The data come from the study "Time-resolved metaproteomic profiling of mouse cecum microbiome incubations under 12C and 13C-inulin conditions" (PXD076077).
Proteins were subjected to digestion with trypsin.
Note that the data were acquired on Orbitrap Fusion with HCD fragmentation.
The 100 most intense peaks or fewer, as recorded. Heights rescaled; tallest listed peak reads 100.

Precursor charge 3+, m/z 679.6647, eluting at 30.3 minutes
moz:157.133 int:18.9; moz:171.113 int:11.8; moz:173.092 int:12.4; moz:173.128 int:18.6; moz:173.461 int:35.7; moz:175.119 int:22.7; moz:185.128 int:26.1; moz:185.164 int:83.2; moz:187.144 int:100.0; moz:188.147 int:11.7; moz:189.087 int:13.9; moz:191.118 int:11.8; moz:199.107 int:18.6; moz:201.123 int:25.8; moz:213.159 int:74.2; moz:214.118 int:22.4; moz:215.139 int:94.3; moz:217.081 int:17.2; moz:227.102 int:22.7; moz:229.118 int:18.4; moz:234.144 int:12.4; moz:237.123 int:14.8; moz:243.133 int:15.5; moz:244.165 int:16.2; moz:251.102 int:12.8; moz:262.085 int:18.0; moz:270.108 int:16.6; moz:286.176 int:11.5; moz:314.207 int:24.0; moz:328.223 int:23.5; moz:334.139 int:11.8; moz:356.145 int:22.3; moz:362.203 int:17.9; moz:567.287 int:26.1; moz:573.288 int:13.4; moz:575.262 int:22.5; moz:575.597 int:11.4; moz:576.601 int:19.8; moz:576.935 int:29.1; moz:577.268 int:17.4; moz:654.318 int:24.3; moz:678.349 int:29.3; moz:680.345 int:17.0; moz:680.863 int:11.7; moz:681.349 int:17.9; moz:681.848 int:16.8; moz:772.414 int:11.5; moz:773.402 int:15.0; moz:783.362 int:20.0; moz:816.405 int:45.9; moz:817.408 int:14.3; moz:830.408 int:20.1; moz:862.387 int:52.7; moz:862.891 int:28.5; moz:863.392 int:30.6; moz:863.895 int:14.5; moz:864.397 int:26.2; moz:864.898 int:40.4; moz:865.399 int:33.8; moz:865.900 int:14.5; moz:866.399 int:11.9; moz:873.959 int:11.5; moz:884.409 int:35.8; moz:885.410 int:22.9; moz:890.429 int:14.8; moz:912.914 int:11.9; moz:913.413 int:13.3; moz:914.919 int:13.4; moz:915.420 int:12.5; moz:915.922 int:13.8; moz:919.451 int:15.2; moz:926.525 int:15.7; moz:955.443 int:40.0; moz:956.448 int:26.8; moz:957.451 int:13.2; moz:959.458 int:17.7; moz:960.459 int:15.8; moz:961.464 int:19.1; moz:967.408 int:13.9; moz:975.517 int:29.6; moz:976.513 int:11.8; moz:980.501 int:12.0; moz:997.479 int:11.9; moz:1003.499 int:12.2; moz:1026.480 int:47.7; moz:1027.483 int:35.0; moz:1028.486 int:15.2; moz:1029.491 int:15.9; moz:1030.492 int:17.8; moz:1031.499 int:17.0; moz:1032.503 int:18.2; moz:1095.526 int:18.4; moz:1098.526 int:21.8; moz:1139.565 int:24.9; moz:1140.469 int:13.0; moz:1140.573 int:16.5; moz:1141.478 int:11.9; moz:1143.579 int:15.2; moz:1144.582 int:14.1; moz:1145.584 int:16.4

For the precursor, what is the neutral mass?
Neutral mass: 2035.972 Da; formula: (m/z − 1.00728) × 3.

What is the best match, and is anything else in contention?
VLTPEEVSDNHPEIDQSK (99%)

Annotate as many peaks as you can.
173.092: y3-NH3++
185.164: a2
213.159: b2
234.144: y2
314.207: b3
362.203: y3
573.288: y5-NH3
575.262: y15+++
575.597: y15+++ isotope
816.405: y7
817.408: y7 isotope
862.387: y15++
862.891: y15++ isotope
863.392: y15++ 2nd isotope
863.895: y15++ 3rd isotope
912.914: y16++
913.413: y16++ isotope